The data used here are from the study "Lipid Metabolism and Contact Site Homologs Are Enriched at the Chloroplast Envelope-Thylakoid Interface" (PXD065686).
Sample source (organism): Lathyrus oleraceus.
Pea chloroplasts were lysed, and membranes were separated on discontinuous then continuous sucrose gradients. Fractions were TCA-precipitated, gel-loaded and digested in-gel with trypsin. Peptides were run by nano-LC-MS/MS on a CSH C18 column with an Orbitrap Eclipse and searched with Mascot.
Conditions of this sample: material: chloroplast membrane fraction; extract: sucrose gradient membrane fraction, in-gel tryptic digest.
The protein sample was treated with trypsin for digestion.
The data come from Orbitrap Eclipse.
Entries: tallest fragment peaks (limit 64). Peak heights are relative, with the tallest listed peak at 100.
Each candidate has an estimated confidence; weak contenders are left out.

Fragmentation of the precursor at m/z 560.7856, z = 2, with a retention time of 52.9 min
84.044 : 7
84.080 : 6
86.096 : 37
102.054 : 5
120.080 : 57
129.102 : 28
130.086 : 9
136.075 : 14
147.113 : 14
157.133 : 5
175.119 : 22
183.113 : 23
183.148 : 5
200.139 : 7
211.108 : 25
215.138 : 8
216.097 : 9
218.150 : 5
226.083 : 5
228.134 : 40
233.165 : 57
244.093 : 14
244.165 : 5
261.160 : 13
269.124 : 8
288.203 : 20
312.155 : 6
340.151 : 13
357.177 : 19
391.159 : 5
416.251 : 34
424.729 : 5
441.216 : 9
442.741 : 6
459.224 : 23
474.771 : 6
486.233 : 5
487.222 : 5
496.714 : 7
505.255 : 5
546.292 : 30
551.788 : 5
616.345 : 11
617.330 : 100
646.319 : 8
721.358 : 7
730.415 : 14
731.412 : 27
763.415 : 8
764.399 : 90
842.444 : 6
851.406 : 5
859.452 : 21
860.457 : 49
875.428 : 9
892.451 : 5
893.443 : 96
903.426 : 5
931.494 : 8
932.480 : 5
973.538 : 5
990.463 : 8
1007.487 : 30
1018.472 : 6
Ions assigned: {"175.119": "y1", "288.203": "y2", "546.292": "y4", "617.330": "y5", "764.399": "y6", "893.443": "y7", "1007.487": "y8", "228.134": "b2", "357.177": "b3", "875.428": "y7-H2O", "990.463": "y8-NH3", "211.108": "b2-NH3", "340.151": "b3-NH3", "486.233": "b4-H2O", "487.222": "b4-NH3", "200.139": "a2", "551.788": "precursor-H2O++", "216.097": "NE-CO internal", "226.083": "NE-H2O internal", "244.093": "NE internal", "84.044": "imm. E-H2O", "86.096": "imm. L/I", "102.054": "imm. E", "120.080": "imm. F"}
Rank 1: LNEFAQ(deam)ELR
Assignment confidence: confident, 98%
PTMs: deamidation on Q6
Elemental formula: C49H77N13O17
Theoretical neutral mass: 1119.5560 Da
Share of listed intensity explained: 57%
Backbone bonds with an ion: 7 of 8
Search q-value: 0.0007
Protein match: Protein NLRC3 (KIW84_023345, A0A9D4YDX6)
Position in protein: 166-174
Taxon: Pisum sativum
Precursor neutral mass: 1119.557 Da